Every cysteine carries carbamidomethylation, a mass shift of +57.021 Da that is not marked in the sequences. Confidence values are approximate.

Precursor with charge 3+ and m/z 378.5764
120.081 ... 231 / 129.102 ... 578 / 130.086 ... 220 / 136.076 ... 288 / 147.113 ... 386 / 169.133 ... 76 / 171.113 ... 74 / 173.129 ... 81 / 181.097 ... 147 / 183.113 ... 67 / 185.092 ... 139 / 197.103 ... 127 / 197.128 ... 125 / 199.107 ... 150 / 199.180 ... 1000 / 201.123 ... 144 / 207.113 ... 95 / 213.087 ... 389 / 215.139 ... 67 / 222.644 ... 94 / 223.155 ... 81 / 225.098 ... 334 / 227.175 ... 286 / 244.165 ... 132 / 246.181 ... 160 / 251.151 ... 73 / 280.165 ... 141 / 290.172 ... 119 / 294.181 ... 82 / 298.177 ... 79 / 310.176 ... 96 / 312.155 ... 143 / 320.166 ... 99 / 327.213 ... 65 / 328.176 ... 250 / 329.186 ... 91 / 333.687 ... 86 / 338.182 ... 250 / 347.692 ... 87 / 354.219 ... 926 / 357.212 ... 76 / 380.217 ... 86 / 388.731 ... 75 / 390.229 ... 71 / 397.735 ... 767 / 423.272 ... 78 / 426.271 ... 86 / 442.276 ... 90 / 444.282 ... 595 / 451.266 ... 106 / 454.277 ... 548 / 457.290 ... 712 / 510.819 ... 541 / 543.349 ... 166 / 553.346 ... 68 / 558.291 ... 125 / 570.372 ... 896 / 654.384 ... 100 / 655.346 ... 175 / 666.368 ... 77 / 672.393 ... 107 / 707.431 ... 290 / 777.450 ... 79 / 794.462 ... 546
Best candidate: ILLSHLGRPK
Confidence: firm
Calculated mass: 1132.7081 Da | Mass error: -0.6 ppm | Protein match: Phosphoglycerate kinase (pgk, H9UA74) | Organism: Fervidobacterium pennivorans | Precursor neutral mass: 1132.707 Da
Interpreted peaks: 129.102 [y1-H2O], 130.086 [y1-NH3], 147.113 [y1], 171.113 [int(LG)], 173.129 [int(LS-CO)], 183.113 [int(LS-H2O)], 197.103 [int(SH-CO)], 199.180 [a2], 201.123 [int(LS)], 223.155 [int(HL-CO)], 225.098 [int(SH)], 227.175 [b2], 244.165 [y2], 251.151 [int(HL)], 327.213 [int(LGR)], 338.182 [int(LSH)], 354.219 [y6 2+], 388.731 [y7-H2O 2+], 397.735 [y7 2+], 451.266 [int(LLSH)], 454.277 [y8 2+], 457.290 [y4], 510.819 [y9 2+], 553.346 [y5-NH3], 570.372 [y5], 707.431 [y6], 794.462 [y7]

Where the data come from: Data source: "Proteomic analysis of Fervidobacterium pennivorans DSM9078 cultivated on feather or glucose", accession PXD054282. Material from Fervidobacterium pennivorans DSM 9078 was analysed. The proteins had been digested by trypsin. Instrument used: Orbitrap Exploris 480.